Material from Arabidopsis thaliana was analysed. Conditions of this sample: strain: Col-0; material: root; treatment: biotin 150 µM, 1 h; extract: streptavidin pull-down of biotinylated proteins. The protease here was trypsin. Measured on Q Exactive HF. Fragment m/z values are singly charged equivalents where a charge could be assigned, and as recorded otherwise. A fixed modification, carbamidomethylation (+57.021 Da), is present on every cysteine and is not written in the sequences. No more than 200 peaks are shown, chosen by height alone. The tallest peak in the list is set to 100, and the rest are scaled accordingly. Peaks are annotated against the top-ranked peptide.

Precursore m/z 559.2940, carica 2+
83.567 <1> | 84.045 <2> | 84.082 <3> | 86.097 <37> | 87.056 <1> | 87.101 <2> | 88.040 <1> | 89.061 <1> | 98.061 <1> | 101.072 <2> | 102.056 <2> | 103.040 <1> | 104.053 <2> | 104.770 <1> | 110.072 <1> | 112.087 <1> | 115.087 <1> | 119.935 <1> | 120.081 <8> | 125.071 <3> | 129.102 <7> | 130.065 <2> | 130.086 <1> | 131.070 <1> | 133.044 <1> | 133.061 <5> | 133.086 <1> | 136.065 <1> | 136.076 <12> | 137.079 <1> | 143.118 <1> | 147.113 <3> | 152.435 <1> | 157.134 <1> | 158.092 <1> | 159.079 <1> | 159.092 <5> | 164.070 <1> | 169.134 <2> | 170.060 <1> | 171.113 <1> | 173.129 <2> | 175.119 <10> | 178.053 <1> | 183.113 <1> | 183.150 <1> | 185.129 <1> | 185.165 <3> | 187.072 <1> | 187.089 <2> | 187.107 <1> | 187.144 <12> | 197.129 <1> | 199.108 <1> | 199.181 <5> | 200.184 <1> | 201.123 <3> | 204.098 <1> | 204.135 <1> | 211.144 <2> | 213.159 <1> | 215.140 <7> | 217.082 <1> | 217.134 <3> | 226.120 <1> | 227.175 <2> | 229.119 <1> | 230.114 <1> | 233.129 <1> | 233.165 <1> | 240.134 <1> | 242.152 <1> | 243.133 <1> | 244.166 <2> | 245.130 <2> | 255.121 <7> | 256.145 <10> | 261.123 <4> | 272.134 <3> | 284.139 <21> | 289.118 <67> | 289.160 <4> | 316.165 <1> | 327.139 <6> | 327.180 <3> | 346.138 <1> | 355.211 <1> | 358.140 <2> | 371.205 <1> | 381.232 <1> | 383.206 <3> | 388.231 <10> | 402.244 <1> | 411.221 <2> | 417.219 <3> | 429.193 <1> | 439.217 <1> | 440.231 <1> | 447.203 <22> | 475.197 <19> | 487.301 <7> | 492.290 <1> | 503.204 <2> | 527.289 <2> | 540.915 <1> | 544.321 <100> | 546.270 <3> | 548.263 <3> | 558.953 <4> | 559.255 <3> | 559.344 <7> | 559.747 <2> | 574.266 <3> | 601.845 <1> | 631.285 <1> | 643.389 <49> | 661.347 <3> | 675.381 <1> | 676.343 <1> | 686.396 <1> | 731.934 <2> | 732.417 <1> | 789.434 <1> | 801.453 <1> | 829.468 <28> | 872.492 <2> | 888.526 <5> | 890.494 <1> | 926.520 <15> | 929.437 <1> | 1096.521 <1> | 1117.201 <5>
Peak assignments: 175.119 y1; 289.160 y2; 388.231 y3; 487.301 y4; 544.321 y5; 643.389 y6; 829.468 y7; 926.520 y8; 289.118 b2; 475.197 b3; 574.266 b4; 631.285 b5; 158.092 y1-NH3; 272.134 y2-NH3; 371.205 y3-NH3; 527.289 y5-NH3; 164.070 a1; 261.123 a2; 447.203 a3; 546.270 a4; 256.145 internal PW-CO; 284.139 internal PW; 383.206 internal PWV; 440.231 internal PWVG; 87.056 imm N; 112.087 imm R-NH3; 136.076 imm Y; 159.092 imm W; 137.079 imm Y isotope
Sequence: (fo)-YPWVGVVNR, highly likely, 90%
Elemental formula: C53H76N14O13
Bonds covered: 8 of 8